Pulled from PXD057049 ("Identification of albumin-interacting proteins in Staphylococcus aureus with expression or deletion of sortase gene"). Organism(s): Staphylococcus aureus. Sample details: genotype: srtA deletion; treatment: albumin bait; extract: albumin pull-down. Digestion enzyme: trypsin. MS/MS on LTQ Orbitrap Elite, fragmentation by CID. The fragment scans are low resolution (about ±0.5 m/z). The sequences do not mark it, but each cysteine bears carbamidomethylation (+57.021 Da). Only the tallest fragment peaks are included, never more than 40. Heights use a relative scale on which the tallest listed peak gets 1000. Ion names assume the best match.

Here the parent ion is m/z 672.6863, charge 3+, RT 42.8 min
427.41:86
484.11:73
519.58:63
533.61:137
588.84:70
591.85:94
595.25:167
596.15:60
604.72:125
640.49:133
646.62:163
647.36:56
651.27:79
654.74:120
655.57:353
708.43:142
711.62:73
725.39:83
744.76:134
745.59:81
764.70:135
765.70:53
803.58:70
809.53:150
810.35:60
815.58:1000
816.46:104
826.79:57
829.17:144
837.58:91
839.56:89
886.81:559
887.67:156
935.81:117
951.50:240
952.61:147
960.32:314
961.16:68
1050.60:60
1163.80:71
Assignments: 646.62 is y10²⁺, 427.41 is b7²⁺, 725.39 is b6, 651.27 is b11²⁺, 1163.80 is y9, 1050.60 is y8
Sequence: LQNQIQKLYGDLYYKE, very likely, 90%
Theoretical neutral mass: 2015.0364 Da
Error: +0.3 ppm
Explained intensity: 9%
Bond coverage: 4 of 15
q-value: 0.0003
Protein: Transposase C for Tn554 (tnpC, Q4JFA4)
Residues: 110-125
Organism: Staphylococcus aureus
Order not shown by the fragments: L1-Q6, Y9-D11, L12-E16